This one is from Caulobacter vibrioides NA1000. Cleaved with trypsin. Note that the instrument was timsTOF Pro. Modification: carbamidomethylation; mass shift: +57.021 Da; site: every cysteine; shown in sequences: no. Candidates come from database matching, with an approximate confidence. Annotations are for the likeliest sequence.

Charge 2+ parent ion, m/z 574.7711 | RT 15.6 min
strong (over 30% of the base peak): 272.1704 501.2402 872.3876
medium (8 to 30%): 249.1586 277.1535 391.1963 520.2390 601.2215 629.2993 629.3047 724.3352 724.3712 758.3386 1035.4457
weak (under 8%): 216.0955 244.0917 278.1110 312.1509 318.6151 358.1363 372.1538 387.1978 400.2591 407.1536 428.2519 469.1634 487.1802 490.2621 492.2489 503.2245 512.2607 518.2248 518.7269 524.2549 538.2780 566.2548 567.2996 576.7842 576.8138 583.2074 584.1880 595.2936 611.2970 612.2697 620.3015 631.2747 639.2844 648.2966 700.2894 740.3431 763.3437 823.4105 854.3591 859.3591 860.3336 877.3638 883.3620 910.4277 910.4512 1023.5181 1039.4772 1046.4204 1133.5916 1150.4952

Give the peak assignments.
{"272.1704": "y2", "872.3876": "y8", "501.2402": "y5", "758.3386": "y7", "249.1586": "a2", "629.2993": "y6", "391.1963": "b3", "520.2390": "b4", "1035.4457": "y9", "277.1535": "b2", "877.3638": "b8", "407.1536": "internal-YNE", "278.1110": "internal-YN", "612.2697": "y6-NH3", "244.0917": "internal-NE", "859.3591": "b8-H2O", "358.1363": "internal-QGGD", "860.3336": "b8-NH3", "387.1978": "y3", "648.2966": "b5", "631.2747": "b5-NH3", "518.2248": "y9(2+)", "566.2548": "prec-NH3(2+)", "216.0955": "internal-NE-CO", "620.3015": "a5"}

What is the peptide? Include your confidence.
LYNEQGGDPR (0.99)